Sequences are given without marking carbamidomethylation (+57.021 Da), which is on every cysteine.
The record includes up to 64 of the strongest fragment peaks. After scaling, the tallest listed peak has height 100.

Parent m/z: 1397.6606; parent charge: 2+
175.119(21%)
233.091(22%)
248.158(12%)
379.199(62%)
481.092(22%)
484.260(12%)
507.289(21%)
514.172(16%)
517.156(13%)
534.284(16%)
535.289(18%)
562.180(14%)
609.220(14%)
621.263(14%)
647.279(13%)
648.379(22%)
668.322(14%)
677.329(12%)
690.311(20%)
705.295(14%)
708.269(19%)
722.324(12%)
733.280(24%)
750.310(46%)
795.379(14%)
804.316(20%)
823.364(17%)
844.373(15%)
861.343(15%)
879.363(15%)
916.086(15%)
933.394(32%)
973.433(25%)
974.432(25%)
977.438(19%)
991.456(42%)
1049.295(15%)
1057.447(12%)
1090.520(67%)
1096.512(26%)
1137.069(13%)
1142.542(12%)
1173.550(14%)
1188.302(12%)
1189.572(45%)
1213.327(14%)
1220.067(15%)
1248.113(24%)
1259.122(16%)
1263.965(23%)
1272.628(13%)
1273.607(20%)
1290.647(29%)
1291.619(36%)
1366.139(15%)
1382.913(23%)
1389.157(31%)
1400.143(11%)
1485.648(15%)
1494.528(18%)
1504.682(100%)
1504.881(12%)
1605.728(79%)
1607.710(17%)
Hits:
1. MFEDNIAGLVVTPEDDDGEVLGVMTK (90%)
Elemental formula: C120H192N28O44S2 | Bond coverage: 9 of 25 | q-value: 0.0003 | Organism: Haloferax mediterranei | Measured neutral mass: 2793.307 Da
Explained peaks:
248.158  y_2
379.199  y_3
535.289  y_5
648.379  y_6
1504.682  y_14
1605.728  y_15
750.310  b_6
991.456  b_9
1090.520  b_10
1290.647  b_12
733.280  b_6-NH3
804.316  b_7-NH3
861.343  b_8-NH3
973.433  b_9-H2O
974.432  b_9-NH3
1272.628  b_12-H2O
1273.607  b_12-NH3
1389.157  parent-NH3(2+)

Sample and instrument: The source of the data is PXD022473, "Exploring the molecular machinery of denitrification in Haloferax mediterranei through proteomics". Biological source: Haloferax mediterranei ATCC 33500. Conditions of this sample: strain: R-4 (ATCC 33500); material: membrane fraction (detergent micelles); genotype: wild type; treatment: anaerobic with 50 mM nitrate (denitrifying); time: 6 days anaerobic incubation; medium: 20% salt water with 0.5% yeast extract; extract: Triton X-100 solubilised membrane proteins; method: reversed-phase peptide LC, positive ESI QTOF, Auto MS/MS. Proteins were cut into peptides with trypsin. Fragmentation = CID.